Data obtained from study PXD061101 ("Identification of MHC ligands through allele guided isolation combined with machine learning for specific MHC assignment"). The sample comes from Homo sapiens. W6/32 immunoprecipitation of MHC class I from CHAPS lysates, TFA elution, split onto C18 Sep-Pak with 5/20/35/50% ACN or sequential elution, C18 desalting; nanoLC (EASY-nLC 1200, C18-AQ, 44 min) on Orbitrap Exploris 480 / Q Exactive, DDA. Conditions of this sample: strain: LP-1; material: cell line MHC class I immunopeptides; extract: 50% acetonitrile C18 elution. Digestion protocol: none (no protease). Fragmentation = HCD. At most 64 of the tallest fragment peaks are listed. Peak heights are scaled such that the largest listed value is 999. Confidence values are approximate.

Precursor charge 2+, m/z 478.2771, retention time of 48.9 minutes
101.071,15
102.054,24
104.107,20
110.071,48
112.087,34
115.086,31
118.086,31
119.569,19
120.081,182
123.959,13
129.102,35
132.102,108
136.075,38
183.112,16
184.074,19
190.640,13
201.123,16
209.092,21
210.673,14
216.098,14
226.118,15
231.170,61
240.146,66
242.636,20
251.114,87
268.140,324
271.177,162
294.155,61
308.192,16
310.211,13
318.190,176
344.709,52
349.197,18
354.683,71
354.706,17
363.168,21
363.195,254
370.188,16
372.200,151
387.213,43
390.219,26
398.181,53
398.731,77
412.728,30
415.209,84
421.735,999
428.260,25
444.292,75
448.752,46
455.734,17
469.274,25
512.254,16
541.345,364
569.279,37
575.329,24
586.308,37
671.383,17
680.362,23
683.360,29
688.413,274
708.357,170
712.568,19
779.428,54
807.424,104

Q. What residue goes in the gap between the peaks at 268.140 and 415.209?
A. Observed 147.069, residue mass 147.068, matched to phenylalanine (F).

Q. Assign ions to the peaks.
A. 541.345: y5+; 268.140: b2+; 688.413: y6+; 363.195: b6++; 120.081: F immonium; 708.357: b6-NH3+; 271.177: y5++; 132.102: y1+; 807.424: b7-NH3+; 251.114: b2-NH3+; 415.209: b3+; 444.292: y4+; 354.683: b6-NH3++; 240.146: a2+; 231.170: y2+; 398.181: b3-NH3+; 344.709: y6++; 387.213: a3+; 569.279: b5+; 112.087: R-NH3 immonium; 412.728: b7++; 469.274: p-H2O++; 671.383: y6-NH3+; 101.071: Q immonium

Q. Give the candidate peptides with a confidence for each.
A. [Gln->pyro-Glu]-QRFPGRVL
How sure: 99%